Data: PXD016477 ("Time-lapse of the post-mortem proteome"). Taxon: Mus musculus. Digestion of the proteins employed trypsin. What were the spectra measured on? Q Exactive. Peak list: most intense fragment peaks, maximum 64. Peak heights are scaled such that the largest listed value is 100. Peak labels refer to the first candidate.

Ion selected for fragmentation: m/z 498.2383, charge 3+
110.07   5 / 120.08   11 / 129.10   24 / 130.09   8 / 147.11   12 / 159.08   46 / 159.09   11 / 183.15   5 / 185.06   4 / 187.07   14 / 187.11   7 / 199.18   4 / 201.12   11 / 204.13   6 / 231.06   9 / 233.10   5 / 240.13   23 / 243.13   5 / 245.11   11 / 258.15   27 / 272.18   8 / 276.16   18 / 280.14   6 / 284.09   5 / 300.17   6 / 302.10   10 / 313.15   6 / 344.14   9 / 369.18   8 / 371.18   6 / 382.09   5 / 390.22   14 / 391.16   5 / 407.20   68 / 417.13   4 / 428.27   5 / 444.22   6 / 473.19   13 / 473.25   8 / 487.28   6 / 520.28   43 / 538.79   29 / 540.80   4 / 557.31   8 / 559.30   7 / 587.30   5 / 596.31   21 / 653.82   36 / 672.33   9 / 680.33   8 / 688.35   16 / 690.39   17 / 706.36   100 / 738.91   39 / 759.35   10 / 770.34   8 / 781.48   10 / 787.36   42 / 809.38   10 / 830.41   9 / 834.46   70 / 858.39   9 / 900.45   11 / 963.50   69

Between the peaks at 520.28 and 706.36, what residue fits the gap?
The spacing comes out at 186.08. That corresponds to tryptophan (W), residue mass 186.08.

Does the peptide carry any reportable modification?
No, none.

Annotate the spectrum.
ion	m/z
y1 +K	147.11
y2 +E	276.16
y3 +M	407.20
y4 +I	520.28
y5 +W	706.36
y6 +K	834.46
y7 +E	963.50
y8++ +L	538.79
y9++ +D	596.31
y10++ +D	653.82
b2 +DA	187.07
b3 +D	302.10
b4 +D	417.13
y1-H2O	129.10
y1-NH3	130.09
y2-H2O	258.15
y5-H2O	688.35
y7-H2O++	473.25
y9-H2O++	587.30
b3-H2O	284.09
a2	159.08
internal DD	231.06
internal LE	243.13
internal WI-CO	272.18
internal WI	300.17
internal DDL	344.14
internal KWI	428.27
internal EKW	444.22
internal DDLE	473.19
internal LEKW	557.31
internal KWIM	559.30
immonium W	159.09

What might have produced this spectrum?
#1 DADDLEKWIMEK: 0.99

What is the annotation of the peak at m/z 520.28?
The peak at m/z 520.28 is y4: the last 4 residues (IMEK), charge 1+.

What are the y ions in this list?
y1, y2, y3, y4, y5, y6, y7, y8, y9 and y10.

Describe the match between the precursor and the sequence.
The error is +1.0 ppm relative to the theoretical m/z of 498.2378.

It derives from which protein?
Spectrin alpha chain, erythrocytic 1 (Spta1, P08032), residues 60 to 71.